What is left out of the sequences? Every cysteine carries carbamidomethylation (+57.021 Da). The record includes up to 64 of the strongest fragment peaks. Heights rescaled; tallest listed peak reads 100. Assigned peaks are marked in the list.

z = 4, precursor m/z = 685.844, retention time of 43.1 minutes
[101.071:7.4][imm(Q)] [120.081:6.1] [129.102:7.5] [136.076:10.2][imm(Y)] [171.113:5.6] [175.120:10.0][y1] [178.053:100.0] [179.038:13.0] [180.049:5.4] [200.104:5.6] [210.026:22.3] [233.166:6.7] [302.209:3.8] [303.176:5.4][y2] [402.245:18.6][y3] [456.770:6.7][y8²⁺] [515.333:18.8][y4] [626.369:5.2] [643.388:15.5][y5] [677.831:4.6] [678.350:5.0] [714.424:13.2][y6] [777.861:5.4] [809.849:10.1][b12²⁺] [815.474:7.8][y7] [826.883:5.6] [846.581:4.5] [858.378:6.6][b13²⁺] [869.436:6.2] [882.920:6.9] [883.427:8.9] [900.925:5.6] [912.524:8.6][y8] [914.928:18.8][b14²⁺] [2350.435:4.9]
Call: KM[Oxidation]AQQYYLM[Oxidation]YHEPIPTAQLVQR
Conf.: 0.99
Alternatives: n/a
Elemental formula: C123H190N32O35S2 | Monoisotopic mass: 2739.3513 Da | Cleavages seen: 10 of 21 | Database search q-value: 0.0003 | Order taken from the database: K1-E12

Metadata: The protein sample was treated with trypsin for digestion. Peptides were fragmented with HCD and the spectra were recorded on Q Exactive.